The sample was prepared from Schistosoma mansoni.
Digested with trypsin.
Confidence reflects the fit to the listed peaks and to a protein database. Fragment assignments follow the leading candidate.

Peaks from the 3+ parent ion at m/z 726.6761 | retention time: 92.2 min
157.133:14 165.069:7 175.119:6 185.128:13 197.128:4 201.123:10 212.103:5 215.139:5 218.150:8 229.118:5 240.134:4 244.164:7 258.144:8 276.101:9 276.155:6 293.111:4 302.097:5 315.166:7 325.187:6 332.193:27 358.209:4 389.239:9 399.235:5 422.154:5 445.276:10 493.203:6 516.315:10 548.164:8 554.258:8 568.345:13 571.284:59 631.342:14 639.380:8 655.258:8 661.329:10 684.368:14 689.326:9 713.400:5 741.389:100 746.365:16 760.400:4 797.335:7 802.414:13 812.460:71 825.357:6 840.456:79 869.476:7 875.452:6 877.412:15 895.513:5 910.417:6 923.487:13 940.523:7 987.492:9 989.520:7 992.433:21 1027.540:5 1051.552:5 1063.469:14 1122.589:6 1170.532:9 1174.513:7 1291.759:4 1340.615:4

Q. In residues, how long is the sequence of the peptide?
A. 20 residues.

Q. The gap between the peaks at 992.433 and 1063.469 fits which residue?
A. That is a gap of 71.036, so it matches alanine (A) (residue mass 71.037).

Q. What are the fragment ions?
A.
mz,ion
157.133,int(AI-CO)
185.128,int(AI)
201.123,y2-NH3
218.150,y2
229.118,int(DI)
276.101,int(M(ox)Q)
302.097,int(EGD)
315.166,y3-NH3
332.193,y3
399.235,b3
445.276,y4
516.315,y5
554.258,b5-NH3
571.284,b5
631.342,y6
684.368,b6
741.389,b7
746.365,y7
812.460,a8
840.456,b8
877.412,y8
987.492,b9
992.433,y9
1051.552,b10-CH4SO
1063.469,y10
1122.589,b11-CH4SO
1174.513,y11-NH3

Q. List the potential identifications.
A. RLEGDIGVM(ox)QADMDDAINAK
How sure: 0.99
Runners-up: none close